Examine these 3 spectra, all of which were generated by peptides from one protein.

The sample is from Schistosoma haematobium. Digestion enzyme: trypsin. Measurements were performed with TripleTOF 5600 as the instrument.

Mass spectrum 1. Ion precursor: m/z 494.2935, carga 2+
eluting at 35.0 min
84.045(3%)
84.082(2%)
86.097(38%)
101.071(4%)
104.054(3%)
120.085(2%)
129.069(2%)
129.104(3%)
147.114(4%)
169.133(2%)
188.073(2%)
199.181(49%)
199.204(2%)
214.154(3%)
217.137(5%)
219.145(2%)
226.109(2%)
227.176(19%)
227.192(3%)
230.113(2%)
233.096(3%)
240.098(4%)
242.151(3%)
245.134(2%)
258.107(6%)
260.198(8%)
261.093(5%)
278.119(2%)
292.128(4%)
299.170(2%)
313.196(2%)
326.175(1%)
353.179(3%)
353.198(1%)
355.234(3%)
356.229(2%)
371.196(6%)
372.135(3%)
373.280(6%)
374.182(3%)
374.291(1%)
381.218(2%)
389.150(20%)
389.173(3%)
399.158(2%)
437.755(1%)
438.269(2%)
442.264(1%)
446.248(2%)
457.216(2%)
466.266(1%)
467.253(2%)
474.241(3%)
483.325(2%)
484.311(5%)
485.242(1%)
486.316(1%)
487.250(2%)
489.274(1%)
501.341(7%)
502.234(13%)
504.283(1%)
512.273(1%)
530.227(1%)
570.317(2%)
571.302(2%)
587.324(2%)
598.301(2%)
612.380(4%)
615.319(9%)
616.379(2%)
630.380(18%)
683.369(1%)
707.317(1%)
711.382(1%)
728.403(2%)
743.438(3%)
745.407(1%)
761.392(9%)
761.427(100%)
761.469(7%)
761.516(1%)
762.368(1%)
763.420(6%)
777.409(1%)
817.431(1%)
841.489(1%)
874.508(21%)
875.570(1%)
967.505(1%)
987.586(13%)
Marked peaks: 147.114 y1 +K, 260.198 y2 +L, 373.280 y3 +L, 501.341 y4 +Q, 630.380 y5 +E, 761.427 y6 +M, 381.218 y6^2+, 874.508 y7 +L, 437.755 y7^2+, 227.176 b2 +LL, 487.250 b4 +ME, 615.319 b5 +Q, 728.403 b6 +L, 841.489 b7 +L, 129.104 y1-18, 484.311 y4-17, 612.380 y5-18, 598.301 b5-17, 711.382 b6-17, 199.181 a2, 587.324 a5, 214.154 internal QL-28, 217.137 internal LM-28, 230.113 internal EQ-28, 233.096 internal ME-28, 240.098 internal EQ-18, 242.151 internal QL, 245.134 internal LM, 258.107 internal EQ, 261.093 internal ME, 355.234 internal QLL, 371.196 internal EQL, 389.150 internal MEQ, 502.234 internal LMEQ, 84.045 imm(E-18), 84.082 imm(K-17), 86.097 imm(L/I), 101.071 imm(Q), 104.054 imm(M)
Proposed sequence: LLMEQLLK
ID confidence: highly likely

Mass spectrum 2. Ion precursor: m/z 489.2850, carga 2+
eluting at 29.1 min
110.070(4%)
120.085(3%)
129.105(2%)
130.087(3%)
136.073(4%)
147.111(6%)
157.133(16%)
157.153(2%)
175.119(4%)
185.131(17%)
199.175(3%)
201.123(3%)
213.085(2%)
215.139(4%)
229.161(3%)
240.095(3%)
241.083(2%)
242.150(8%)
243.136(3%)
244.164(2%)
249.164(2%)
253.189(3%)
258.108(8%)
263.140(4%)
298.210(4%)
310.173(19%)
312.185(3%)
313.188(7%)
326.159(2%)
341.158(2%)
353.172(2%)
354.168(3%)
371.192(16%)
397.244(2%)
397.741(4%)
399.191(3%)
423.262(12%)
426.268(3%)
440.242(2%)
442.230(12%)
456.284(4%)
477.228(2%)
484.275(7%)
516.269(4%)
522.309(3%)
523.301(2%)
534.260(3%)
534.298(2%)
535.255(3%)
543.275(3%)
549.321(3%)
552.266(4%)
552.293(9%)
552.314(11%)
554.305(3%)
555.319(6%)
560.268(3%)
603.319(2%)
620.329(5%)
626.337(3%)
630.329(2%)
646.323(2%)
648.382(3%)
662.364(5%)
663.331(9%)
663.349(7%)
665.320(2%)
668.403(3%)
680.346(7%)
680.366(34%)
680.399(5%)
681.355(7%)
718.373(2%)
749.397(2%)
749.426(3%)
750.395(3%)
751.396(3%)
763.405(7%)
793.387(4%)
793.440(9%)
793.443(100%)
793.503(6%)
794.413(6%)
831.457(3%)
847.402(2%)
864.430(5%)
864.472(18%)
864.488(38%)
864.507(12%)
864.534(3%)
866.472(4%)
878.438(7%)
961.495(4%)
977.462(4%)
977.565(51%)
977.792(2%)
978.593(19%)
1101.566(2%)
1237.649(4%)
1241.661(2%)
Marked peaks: 147.111 y1 +K, 310.173 y2 +Y, 423.262 y3 +I, 552.293 y4 +E, 680.366 y5 +Q, 793.443 y6 +I, 864.488 y7 +A, 185.131 b2 +LA, 298.210 b3 +I, 426.268 b4 +Q, 555.319 b5 +E, 668.403 b6 +I, 831.457 b7 +Y, 130.087 y1-17, 534.298 y4-18, 662.364 y5-18, 663.331 y5-17, 157.133 a2, 977.565 parent, 240.095 internal QE-18, 242.150 internal IQ, 258.108 internal QE, 313.188 internal AIQ, 371.192 internal IQE, 442.230 internal AIQE, 484.275 internal IQEI
Proposed sequence: LAIQEIYK
ID confidence: almost certain

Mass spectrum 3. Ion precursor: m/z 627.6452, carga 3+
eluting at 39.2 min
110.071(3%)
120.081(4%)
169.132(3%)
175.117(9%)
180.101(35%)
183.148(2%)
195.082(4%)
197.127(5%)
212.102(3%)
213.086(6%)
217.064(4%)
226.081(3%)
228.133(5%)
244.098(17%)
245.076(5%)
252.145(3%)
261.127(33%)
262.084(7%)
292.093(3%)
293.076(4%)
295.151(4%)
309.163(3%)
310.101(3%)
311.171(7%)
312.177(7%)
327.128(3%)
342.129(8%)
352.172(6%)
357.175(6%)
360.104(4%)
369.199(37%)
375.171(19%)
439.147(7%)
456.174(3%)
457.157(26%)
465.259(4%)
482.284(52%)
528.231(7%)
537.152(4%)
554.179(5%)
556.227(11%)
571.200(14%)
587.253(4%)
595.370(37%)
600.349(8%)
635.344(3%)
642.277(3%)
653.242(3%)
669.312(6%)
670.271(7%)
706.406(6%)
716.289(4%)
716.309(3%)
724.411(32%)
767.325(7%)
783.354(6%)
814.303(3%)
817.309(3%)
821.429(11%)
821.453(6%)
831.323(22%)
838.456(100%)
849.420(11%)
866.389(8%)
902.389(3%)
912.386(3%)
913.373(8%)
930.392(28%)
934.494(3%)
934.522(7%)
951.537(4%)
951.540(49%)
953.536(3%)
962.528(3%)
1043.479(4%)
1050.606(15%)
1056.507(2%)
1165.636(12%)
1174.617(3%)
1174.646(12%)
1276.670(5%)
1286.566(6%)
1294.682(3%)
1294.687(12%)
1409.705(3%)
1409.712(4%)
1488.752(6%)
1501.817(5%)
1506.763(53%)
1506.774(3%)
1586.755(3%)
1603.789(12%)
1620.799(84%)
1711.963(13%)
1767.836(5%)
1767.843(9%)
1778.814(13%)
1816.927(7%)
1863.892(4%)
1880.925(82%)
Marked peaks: 175.117 y1 +R, 312.177 y2 +H, 369.199 y3 +G, 482.284 y4 +L, 595.370 y5 +I, 724.411 y6 +E, 838.456 y7 +N, 951.537 y8 +I, 1050.606 y9 +V, 1165.636 y10 +D, 1294.682 y11 +E, 1409.705 y12 +D, 1506.763 y13 +P, 1620.799 y14 +N, 1767.836 y15 +M[Oxidation], 261.127 b2 +LM[Oxidation], 375.171 b3 +N, 587.253 b5 +PD, 716.289 b6 +E, 831.323 b7 +D, 930.392 b8 +V, 1043.479 b9 +I, 1286.566 b11 +NE, 295.151 y2-17, 352.172 y3-17, 465.259 y4-17, 706.406 y6-18, 821.429 y7-17, 934.522 y8-17, 1276.670 y11-18, 1488.752 y13-18, 1603.789 y14-17, 197.127 b2-64, 311.171 b3-64, 767.325 b7-64, 814.303 b7-17, 866.389 b8-64, 912.386 b8-18, 913.373 b8-17, 902.389 a8, 1880.925 parent, 212.102 internal NP, 213.086 internal PD, 228.133 internal IN, 245.076 internal DE, 262.084 internal M[Oxidation]N, 342.129 internal PDE, 357.175 internal INE, 360.104 internal DED, 456.174 internal NPDE, 457.157 internal PDED, 556.227 internal PDEDV, 669.312 internal PDEDVI, 110.071 imm(H)
Proposed sequence: LM[Oxidation]NPDEDVINEILGHR
ID confidence: almost certain

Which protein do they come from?
Annexin (ANXA13_1, A0A094ZMX9).

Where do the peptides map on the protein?
LMNPDEDVINEILGHR (34-49), LAIQEIYK (55-62), LLMEQLLK (164-171).

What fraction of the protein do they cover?
The peptides cover 32 of the 348 residues, i.e. 9%.